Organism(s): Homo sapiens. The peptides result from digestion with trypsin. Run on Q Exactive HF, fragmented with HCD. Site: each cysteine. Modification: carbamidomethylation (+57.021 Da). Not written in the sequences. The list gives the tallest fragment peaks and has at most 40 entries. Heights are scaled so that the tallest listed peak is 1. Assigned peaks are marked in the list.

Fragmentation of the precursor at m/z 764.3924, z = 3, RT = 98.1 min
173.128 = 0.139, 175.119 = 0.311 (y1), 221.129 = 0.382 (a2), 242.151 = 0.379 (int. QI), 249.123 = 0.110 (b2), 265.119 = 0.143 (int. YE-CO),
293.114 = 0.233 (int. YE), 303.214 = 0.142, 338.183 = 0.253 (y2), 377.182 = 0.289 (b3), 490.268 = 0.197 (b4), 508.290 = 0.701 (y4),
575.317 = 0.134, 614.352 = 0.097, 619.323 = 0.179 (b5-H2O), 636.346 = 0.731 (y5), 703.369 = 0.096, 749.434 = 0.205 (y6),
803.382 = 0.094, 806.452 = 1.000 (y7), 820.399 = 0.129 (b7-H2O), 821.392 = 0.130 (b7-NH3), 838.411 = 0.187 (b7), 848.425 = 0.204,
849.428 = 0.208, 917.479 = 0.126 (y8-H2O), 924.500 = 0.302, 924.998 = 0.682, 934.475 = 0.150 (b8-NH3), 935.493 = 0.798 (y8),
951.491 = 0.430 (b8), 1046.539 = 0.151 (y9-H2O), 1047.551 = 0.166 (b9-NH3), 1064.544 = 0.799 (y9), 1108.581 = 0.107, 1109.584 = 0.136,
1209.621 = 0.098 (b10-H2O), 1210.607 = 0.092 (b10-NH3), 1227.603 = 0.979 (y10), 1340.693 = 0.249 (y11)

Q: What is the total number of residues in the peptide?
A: A total of 19 residues.

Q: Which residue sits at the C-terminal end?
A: The residue is arginine (R).

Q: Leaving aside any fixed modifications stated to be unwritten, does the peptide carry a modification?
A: No reportable modification.

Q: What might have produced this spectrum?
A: TFQIFSNILYEEGIQGLYR (99%)

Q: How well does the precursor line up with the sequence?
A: The m/z calculates to 764.3951, so the error is -3.5 ppm.

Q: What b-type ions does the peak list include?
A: b2, b3, b4, b7 and b8.

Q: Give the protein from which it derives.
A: Mitochondrial S-adenosylmethionine carrier protein (SLC25A26, Q70HW3), residues 124 to 142.

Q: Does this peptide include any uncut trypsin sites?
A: No missed cleavages.